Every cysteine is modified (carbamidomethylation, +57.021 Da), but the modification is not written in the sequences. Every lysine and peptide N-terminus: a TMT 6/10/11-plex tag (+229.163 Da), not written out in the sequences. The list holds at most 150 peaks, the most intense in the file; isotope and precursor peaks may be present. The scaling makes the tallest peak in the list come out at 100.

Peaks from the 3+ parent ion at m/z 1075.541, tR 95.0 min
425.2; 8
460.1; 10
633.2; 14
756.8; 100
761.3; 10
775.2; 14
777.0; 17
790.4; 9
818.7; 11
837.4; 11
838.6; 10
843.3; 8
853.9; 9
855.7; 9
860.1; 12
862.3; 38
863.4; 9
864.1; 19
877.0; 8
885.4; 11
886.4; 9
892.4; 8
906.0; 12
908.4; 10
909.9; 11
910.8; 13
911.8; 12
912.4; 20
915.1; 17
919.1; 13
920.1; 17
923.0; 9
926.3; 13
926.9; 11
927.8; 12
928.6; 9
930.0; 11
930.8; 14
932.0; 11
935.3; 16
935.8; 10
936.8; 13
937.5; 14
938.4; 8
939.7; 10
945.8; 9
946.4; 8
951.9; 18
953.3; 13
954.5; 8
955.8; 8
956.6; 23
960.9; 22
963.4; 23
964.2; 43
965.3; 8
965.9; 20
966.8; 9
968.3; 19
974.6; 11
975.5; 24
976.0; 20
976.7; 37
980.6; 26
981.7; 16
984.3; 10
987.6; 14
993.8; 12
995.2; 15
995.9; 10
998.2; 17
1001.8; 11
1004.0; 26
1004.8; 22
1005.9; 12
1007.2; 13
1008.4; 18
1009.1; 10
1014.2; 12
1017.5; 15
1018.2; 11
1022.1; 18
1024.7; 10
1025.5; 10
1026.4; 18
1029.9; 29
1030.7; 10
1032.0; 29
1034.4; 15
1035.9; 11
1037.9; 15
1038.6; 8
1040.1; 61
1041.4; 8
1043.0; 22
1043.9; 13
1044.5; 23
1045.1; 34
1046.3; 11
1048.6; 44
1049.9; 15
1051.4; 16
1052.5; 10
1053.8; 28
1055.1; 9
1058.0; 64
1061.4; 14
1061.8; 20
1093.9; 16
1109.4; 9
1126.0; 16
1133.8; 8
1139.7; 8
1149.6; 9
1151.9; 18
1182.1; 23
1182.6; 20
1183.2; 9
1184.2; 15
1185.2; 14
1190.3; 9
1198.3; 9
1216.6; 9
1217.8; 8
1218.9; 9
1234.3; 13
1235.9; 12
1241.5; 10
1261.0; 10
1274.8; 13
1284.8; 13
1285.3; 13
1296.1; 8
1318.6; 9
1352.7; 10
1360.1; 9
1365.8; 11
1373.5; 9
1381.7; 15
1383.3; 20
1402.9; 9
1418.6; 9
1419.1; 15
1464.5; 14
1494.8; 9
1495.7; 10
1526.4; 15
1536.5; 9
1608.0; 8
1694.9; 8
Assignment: ALQTIPQGTFICEYVGELISDAEADVR - medium
Precursor neutral mass: 3223.601 Da
Annotated peaks: 756.8 [b5] | 862.3 [y8] | 863.4 [y8+i] | 975.5 [y9] | 976.0 [b15(2+)] | 1038.6 [b8] | 1139.7 [b9] | 1274.8 [y12] | 1383.3 [b23(2+)]

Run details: The sample was sourced from Mus musculus. Sample details: strain: embryonic stem cells; material: cells; extract: CAPTURE2.0 biotin pull-down (biotinylated dCas9 with MIR-targeting sgRNAs). Protein cleavage by trypsin. Recorded with CID fragmentation (instrument: Orbitrap Eclipse). MS2 resolution: low (0.5 m/z tolerance).